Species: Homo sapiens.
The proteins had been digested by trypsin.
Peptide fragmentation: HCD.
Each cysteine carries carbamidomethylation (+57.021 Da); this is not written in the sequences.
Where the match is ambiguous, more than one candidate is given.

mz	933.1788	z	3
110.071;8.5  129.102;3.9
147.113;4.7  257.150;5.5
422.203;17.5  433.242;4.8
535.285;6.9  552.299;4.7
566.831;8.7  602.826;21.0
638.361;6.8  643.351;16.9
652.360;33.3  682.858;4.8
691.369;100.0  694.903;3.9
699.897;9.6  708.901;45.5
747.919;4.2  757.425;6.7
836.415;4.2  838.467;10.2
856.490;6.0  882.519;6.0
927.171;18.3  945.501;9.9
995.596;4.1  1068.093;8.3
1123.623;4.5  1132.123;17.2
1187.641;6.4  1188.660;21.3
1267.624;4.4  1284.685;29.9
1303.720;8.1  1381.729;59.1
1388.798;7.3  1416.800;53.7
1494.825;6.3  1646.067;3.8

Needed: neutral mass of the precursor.
Taking the proton mass 1.00728 off the m/z and then multiplying by 3 gives 2796.515 Da.

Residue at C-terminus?
K (lysine).

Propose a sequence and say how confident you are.
1. (+42.01)-ELHIQGNRLTVLPPELGNLDLTGQK: confident, 99%

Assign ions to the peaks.
y1 (147.113), y4 (433.242), y9 (945.501), y11 (1187.641), y12 (1284.685), y13 (1381.729), y13++ (691.369), y14 (1494.825), y14++ (747.919), y20++ (1068.093), y21++ (1132.123), y22++ (1188.660), y23+++ (838.467), b3 (422.203), b4 (535.285), b9++ (552.299), b10++ (602.826), b11 (1303.720), b11++ (652.360), b12 (1416.800), b12++ (708.901), b13++ (757.425), y1-H2O (129.102), y6-H2O (643.351), y13-NH3++ (682.858), y21-NH3++ (1123.623), b12-H2O++ (699.897), a2 (257.150), a12 (1388.798), precursor-H2O+++ (927.171), H immonium (110.071)